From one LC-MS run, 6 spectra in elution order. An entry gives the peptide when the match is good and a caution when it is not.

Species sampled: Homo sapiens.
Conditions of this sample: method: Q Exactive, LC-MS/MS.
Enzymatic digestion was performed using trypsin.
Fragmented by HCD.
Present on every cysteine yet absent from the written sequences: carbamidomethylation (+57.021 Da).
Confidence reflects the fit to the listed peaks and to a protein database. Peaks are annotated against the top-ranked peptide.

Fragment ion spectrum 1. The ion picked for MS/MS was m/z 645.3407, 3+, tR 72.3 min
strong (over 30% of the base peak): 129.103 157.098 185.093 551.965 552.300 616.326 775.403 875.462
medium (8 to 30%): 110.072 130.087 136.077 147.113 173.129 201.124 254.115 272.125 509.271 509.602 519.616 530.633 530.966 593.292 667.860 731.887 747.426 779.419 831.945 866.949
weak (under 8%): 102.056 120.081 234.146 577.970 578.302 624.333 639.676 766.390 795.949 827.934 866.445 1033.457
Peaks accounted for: 129.103 (y1-18); 130.087 (y1-17); 147.113 (y1); 157.098 (a2); 173.129 (int(SL-28)); 185.093 (b2); 201.124 (int(SL)); 234.146 (y2); 254.115 (b3-18); 272.125 (b3); 593.292 (y6); 616.326 (y18^3); 667.860 (y13^2); 731.887 (y14^2); 775.403 (y15^2); 831.945 (y16^2); 866.949 (y17-17^2); 875.462 (y17^2)
ID: SPSLSQSQASRVLGQSSSK
ID confidence: almost certain, 99%
Molecular formula: C78H136N26O31
Calculated monoisotopic mass: 1932.9865 Da
Mass error: +7.1 ppm
Precursor neutral mass: 1933.000 Da

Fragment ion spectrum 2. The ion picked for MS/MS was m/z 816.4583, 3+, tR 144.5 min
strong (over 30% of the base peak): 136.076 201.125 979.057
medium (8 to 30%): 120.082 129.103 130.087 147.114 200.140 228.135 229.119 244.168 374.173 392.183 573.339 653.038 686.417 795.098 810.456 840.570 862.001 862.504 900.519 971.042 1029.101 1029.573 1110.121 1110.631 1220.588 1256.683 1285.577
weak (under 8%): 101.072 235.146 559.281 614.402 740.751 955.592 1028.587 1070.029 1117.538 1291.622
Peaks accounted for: 129.103 (y1-18); 130.087 (y1-17); 136.076 (Y immonium); 147.114 (y1); 201.125 (a2); 229.119 (b2); 244.168 (y2); 374.173 (b3-18); 392.183 (b3); 614.402 (y5); 810.456 (prec-18^3); 840.570 (y7); 862.001 (y15^2); 862.504 (y15^2 iso1); 955.592 (y8); 979.057 (y17^2); 1028.587 (y18^2); 1110.121 (y19^2); 1110.631 (y19^2 iso1)
ID: EVYVPHPRNTEAVDLITRLPK
ID confidence: highly likely, 90%
Molecular formula: C110H179N31O32
Calculated monoisotopic mass: 2446.3332 Da
Mass error: +8.1 ppm
Precursor neutral mass: 2446.353 Da

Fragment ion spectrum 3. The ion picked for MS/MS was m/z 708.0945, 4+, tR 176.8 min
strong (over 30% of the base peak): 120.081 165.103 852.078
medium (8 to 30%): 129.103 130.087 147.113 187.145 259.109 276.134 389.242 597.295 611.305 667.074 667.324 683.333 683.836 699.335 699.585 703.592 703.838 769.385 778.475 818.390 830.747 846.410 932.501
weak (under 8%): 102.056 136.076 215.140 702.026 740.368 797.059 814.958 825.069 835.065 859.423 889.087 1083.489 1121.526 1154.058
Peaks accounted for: 102.056 (E immonium); 120.081 (F immonium); 129.103 (y1-18); 130.087 (y1-17); 147.113 (y1); 259.109 (b2-17); 276.134 (b2); 389.242 (y3); 597.295 (y10^2); 702.026 (y18^3); 703.592 (prec-18^4); 703.838 (prec-17^4); 740.368 (y19^3); 769.385 (y20^3); 818.390 (y21^3); 852.078 (b22^3)
ID: FQTM[+15.9949]SDQIIGRIDDMSSRIDDLEK
ID confidence: more likely than not, 80%
Alternatives: FQTMSDQIIGRIDDM[+15.9949]SSRIDDLEK - less likely, 10%
Positional isomers that this scan does not fully resolve.
Precursor neutral mass: 2828.349 Da

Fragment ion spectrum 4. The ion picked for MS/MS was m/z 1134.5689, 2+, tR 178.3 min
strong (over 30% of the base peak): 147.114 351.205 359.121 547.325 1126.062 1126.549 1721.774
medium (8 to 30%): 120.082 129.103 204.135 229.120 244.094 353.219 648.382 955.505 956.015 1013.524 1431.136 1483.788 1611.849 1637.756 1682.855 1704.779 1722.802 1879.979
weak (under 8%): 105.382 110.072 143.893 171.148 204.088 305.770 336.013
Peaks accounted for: 120.082 (F immonium); 129.103 (y1-18); 147.114 (y1); 204.135 (y2); 229.120 (int(DL)); 244.094 (b2); 351.205 (y3); 359.121 (b3); 547.325 (y5); 648.382 (y6); 955.505 (y17^2); 956.015 (y17^2 iso1); 1126.062 (prec-17^2); 1611.849 (y14); 1704.779 (b15-17)
ID: NEDLNAEDVYSRLTTPVFGK
ID confidence: highly likely, 90%
Molecular formula: C99H154N26O35
Calculated monoisotopic mass: 2267.1070 Da
Mass error: +7.2 ppm
Precursor neutral mass: 2267.123 Da

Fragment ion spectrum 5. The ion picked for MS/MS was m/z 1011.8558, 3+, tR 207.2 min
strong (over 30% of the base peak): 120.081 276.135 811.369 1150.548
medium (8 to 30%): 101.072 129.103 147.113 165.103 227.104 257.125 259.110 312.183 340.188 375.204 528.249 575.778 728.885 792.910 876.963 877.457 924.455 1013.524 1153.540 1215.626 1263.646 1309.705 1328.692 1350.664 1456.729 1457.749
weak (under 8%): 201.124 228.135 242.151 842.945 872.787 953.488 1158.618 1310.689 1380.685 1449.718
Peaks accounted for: 101.072 (Q immonium); 120.081 (F immonium); 129.103 (y1-18); 147.113 (y1); 201.124 (int(SL)); 227.104 (int(PE)); 228.135 (int(QV)); 242.151 (int(LQ)); 257.125 (int(QQ)); 259.110 (b2-17); 276.135 (b2); 340.188 (int(LPE)); 375.204 (b3); 528.249 (y4); 575.778 (y10^2); 728.885 (b12^2); 792.910 (b13^2); 811.369 (y7); 876.963 (b15-18^2); 877.457 (b15-17^2); 924.455 (y8); 1150.548 (y10); 1158.618 (y20^2); 1215.626 (b10); 1263.646 (y11); 1310.689 (b11-18); 1328.692 (b11); 1350.664 (y12); 1449.718 (y13)
ID: FQVDNNN[+0.9840]RLLLQQVSLPELPGEYSMK
ID confidence: more likely than not, 70%
Alternatives: FQVDN[+0.9840]NNRLLLQQVSLPELPGEYSMK - less likely, 15%; FQVDNN[+0.9840]NRLLLQQVSLPELPGEYSMK - less likely, 10%
Positional isomers that this scan does not fully resolve.
Precursor neutral mass: 3032.546 Da

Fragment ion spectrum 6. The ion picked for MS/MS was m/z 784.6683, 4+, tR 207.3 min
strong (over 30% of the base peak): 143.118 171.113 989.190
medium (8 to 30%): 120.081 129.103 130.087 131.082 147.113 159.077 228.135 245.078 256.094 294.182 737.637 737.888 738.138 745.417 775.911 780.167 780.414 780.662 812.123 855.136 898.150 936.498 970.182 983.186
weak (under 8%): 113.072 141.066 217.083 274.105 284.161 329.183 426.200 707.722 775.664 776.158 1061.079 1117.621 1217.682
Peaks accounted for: 120.081 (F immonium); 129.103 (y1-18); 130.087 (y1-17); 131.082 (int(GT-28)); 141.066 (int(GT-18)); 143.118 (a2); 147.113 (y1); 159.077 (int(GT)); 171.113 (b2); 217.083 (int(TD)); 228.135 (b3); 245.078 (int(DE)); 256.094 (int(GTD-18)); 274.105 (int(GTD)); 294.182 (y2); 329.183 (b4); 426.200 (b5-18); 707.722 (y19^3); 745.417 (y20^3); 780.167 (prec-18^4); 780.414 (prec-17^4); 780.662 (prec-17^4 iso1); 812.123 (y22^3); 855.136 (y23^3); 898.150 (y24^3); 936.498 (y25^3); 970.182 (y26^3); 989.190 (y27^3); 1061.079 (y19^2); 1117.621 (y20^2); 1217.682 (y22^2)
ID: GLGTDEESILTLLTSRSNAQRQEISAAFK
ID confidence: highly likely, 90%
Molecular formula: C133H223N39O48
Calculated monoisotopic mass: 3134.6208 Da
Mass error: +7.4 ppm
Precursor neutral mass: 3134.644 Da